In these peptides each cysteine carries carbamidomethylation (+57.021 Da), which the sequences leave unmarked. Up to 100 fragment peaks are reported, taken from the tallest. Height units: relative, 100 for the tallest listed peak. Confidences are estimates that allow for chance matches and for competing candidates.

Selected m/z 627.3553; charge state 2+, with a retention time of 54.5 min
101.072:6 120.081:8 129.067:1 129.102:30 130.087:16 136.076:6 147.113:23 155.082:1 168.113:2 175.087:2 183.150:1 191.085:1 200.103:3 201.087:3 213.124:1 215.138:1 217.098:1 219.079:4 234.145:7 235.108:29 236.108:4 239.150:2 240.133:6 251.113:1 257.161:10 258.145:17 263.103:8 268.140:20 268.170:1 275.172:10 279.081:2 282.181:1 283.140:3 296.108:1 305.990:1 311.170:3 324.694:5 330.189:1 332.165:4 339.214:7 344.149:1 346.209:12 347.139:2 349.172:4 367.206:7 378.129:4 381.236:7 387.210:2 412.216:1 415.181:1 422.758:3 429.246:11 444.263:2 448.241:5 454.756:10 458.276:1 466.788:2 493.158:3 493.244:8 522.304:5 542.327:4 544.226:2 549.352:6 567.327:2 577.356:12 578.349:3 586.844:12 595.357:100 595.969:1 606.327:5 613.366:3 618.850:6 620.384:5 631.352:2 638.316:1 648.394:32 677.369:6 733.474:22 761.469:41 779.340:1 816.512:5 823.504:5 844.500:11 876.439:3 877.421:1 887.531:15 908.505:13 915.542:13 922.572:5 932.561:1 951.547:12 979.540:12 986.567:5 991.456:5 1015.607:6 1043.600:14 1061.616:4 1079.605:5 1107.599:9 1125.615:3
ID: [Gln->pyro-Glu]-QRVPLAIM[Oxidation]AQK (confident)
Calculated monoisotopic mass: 1252.6962 Da; Error: -0.1 ppm; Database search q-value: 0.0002; Source protein: Aldehyde-alcohol dehydrogenase (adhE1, Q184F6); Protein positions: 50-60; Organism: Clostridioides difficile; Observed mass: 1252.696 Da; Order not shown by the fragments: Q1-R2, P4-L5
Fragment matches:
- 101.07: imm. Q
- 129.10: y1-H2O
- 130.09: y1-NH3
- 147.11: y1
- 251.11: b2-NH3
- 257.16: y2-H2O
- 258.15: y2-NH3
- 268.14: b2
- 275.17: y2
- 282.18: PLA internal
- 324.69: b6++
- 332.17: AIM[Oxidation] internal
- 339.21: a3
- 346.21: y3
- 347.14: M[Oxidation]AQ internal
- 367.21: b3
- 381.24: b7++
- 387.21: y7-NH3++
- 429.25: y4-CH4SO
- 444.26: y8++
- 454.76: b8++
- 493.24: y4
- 542.33: y5-CH4SO
- 549.35: a5
- 577.36: b5
- 595.36: precursor-CH4SO++
- 606.33: y5
- 613.37: y6-CH4SO
- 618.85: precursor-NH3++
- 620.38: a6
- 631.35: b6-NH3
- 648.39: b6
- 677.37: y6
- 733.47: a7
- 761.47: b7
- 823.50: y8-CH4SO
- 844.50: b8-CH4SO
- 908.51: b8
- 915.54: b9-CH4SO
- 922.57: y9-CH4SO
- 951.55: a9
- 979.54: b9
- 986.57: y9
- 1043.60: b10-CH4SO
- 1079.61: a10
- 1107.60: b10

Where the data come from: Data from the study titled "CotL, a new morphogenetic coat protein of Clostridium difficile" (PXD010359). The sample comes from Clostridioides difficile 630. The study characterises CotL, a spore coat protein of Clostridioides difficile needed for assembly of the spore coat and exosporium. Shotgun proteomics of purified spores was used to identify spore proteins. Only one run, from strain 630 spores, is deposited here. The sample: strain: 630; material: spores; extract: total spore proteins, urea 8 M. enzyme=trypsin. The peptide ions were fragmented by HCD; the mass spectrometer was Q Exactive HF.